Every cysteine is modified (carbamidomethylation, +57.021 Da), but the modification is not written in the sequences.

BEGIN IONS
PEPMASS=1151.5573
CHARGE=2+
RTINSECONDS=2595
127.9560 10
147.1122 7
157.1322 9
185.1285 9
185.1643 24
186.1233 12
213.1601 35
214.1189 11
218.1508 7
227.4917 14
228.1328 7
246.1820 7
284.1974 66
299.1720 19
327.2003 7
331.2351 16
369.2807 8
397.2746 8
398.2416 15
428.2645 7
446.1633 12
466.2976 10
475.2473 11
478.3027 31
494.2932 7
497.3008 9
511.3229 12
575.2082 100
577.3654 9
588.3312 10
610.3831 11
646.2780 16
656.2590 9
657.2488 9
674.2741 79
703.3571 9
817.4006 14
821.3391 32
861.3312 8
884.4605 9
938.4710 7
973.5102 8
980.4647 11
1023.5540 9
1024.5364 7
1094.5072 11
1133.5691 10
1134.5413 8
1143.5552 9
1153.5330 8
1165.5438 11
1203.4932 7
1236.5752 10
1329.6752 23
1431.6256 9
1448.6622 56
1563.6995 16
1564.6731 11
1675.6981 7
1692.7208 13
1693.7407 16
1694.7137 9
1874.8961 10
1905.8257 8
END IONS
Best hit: VIAINVEDPDAANYNDINDVK (almost certain, 99%)
PTMs: none; Formula: C99H156N26O37; Share of listed intensity explained: 40%; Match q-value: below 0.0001; Protein: Inorganic pyrophosphatase (PPA1, P37980); Organism: Bos taurus; Stretches of unproven order: V1-I2, P9-D10, N18-D19
Peak assignments: 147.1122 y(1), 246.1820 y(2), 475.2473 y(4), 588.3312 y(5), 703.3571 y(6), 817.4006 y(7), 980.4647 y(8), 1094.5072 y(9), 1165.5438 y(10), 1236.5752 y(11), 1448.6622 y(13), 1563.6995 y(14), 1692.7208 y(15), 1905.8257 y(17), 213.1601 b(2), 284.1974 b(3), 397.2746 b(4), 511.3229 b(5), 610.3831 b(6), 1431.6256 y(13)-NH3, 1675.6981 y(15)-NH3, 494.2932 b(5)-NH3, 185.1643 a(2), 299.1720 int. AIN, 327.2003 int. INV

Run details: Sample organism: Bos taurus. Sample details: strain: Holstein; material: rumen epithelium. Protease for the digest: trypsin. The spectra come from Q Exactive HF, and fragmentation was by HCD.